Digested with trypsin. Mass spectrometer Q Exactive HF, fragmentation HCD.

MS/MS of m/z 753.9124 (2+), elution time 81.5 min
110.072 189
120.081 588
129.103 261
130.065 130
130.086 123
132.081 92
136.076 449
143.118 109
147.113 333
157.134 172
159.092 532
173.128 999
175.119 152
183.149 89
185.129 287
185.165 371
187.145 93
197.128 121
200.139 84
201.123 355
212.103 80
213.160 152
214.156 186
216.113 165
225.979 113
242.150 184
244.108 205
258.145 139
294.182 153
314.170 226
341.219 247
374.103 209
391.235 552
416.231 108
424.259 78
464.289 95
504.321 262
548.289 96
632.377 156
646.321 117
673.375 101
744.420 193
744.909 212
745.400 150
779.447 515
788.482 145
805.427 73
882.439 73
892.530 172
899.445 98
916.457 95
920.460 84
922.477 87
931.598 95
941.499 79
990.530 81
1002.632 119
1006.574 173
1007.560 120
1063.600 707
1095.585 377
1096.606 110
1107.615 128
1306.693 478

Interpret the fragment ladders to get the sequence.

The uncharged mass of the precursor at m/z 753.9124 (2+) is 1505.810 Da.

y series | from C-terminus | start H2O + H+ (19.018):
y1 147.113: +128.095 = K
y2 294.182: +147.069 = F
y3 391.235: +97.053 = P
y4 504.321: +113.086 = L/I
y5 632.377: +128.056 = Q
y6 779.447: +147.070 = F
y7 892.530: +113.083 = L/I
y8 1006.574: +114.044 = N
y9 1063.600: +57.026 = G
y11 1306.693: +243.093 = perhaps D + Q, or E + N, or G + W (order unknown)
MH+ - last y ion: 200.12 = perhaps L/I + S, or T + V (order unknown)

b series, reading in from the N-terminus, initial value a proton (1.007):
b2 201.123: +200.116 = perhaps L/I + S, or T + V (order unknown)
b3 258.145: +57.022 = G

Joining the ladders at b 258.145 and y 1063.600: 186.08 = W

What the steps support is (200.116 Da)GWGNLFQLPFK; they leave the rest open. I and L are not distinguished.

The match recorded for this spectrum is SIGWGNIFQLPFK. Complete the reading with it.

200.116 = SI (calculated 200.116)
The peptide's calculated mass is 1505.803 Da.

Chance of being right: 99%
Ion assignments:
ion	m/z
y1 +K	147.113
y2 +F	294.182
y3 +P	391.235
y4 +L	504.321
y5 +Q	632.377
y6 +F	779.447
y7 +I	892.530
y8 +N	1006.574
y9 +G	1063.600
y11 +GW	1306.693
b2 +SI	201.123
b3 +G	258.145
y1-H2O	129.103
y1-NH3	130.086
a2	173.128
parent-H2O++	744.909
parent-NH3++	745.400
int. QL-CO	214.156
int. GW-CO	216.113
int. QL	242.150
int. GW	244.108
immonium F	120.081
immonium W	159.092